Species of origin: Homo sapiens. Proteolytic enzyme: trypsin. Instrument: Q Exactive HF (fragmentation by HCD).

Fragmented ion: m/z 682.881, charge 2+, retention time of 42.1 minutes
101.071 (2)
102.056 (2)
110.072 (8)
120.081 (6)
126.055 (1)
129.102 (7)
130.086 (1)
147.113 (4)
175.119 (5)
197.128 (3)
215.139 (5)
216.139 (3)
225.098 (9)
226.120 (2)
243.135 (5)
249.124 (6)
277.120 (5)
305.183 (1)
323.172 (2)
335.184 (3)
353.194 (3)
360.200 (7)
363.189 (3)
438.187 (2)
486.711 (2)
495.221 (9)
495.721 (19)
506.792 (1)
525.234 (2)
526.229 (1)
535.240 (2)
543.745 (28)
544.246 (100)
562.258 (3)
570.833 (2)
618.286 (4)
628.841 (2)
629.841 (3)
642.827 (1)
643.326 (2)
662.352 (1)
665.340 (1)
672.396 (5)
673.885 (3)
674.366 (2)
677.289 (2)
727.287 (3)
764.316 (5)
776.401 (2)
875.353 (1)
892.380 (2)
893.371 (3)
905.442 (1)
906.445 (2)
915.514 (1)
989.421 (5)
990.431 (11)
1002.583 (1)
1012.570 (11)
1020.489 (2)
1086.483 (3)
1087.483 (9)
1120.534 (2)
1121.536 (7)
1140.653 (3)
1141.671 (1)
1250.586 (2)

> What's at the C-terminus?
Lysine (K)

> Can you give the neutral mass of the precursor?
From (m/z − 1.00728) × 2 we get 1363.747 Da.

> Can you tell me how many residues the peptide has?
Its length is 13 residues.

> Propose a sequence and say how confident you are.
HSKPGSVPLVSEK
ID confidence: very strong, 99%

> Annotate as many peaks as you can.
E immonium 102.056; H immonium 110.072; y1-H2O 129.102; y1-NH3 130.086; y1 147.113; b2 225.098; b3-H2O 335.184; b3 353.194; y3 363.189; y10²⁺ 506.792; y11²⁺ 570.833; y6 672.396; precursor-H2O²⁺ 673.885; precursor-NH3²⁺ 674.366; y9 915.514; b10 1002.583; y10 1012.570; y11 1140.653

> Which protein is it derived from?
DDB1- and CUL4-associated factor 13 (DCAF13, Q9NV06), residues 424 to 436.